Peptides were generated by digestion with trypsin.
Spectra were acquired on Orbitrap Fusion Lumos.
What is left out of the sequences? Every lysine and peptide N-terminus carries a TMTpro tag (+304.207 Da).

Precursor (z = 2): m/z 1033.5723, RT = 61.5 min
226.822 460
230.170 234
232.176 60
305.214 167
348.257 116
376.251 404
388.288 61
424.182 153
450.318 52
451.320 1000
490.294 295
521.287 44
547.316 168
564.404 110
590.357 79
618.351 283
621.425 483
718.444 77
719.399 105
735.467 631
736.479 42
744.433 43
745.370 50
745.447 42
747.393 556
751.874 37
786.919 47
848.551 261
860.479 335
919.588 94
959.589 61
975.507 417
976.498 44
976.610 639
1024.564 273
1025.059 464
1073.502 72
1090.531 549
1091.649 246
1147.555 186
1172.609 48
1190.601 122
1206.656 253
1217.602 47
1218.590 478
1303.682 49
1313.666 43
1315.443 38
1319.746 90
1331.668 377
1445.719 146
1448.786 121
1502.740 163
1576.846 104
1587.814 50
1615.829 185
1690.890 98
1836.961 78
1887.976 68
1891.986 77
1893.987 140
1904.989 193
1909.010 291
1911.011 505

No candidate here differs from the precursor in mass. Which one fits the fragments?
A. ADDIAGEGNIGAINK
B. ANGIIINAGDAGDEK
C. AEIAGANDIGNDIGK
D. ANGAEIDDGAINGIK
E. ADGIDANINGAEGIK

D fits best. Matched b and y ions stand at 8 for A, 7 for B, 7 for C, 26 for D and 8 for E.

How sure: confident
Peaks accounted for:
451.320 → y1
564.404 → y2
621.425 → y3
735.467 → y4
848.551 → y5
919.588 → y6
976.610 → y7
1206.656 → y9
1319.746 → y10
1448.786 → y11
1576.846 → y13
1690.890 → y14
376.251 → b1
490.294 → b2
547.316 → b3
618.351 → b4
747.393 → b5
860.479 → b6
975.507 → b7
1090.531 → b8
1147.555 → b9
1218.590 → b10
1331.668 → b11
1445.719 → b12
1502.740 → b13
1615.829 → b14
718.444 → y4-NH3
959.589 → y7-NH3
1073.502 → b8-NH3
1313.666 → b11-H2O
348.257 → a1
590.357 → a4
719.399 → a5
1190.601 → a10
1303.682 → a11
1024.564 → p-H2O^2+
1025.059 → p-NH3^2+
305.214 → tag ion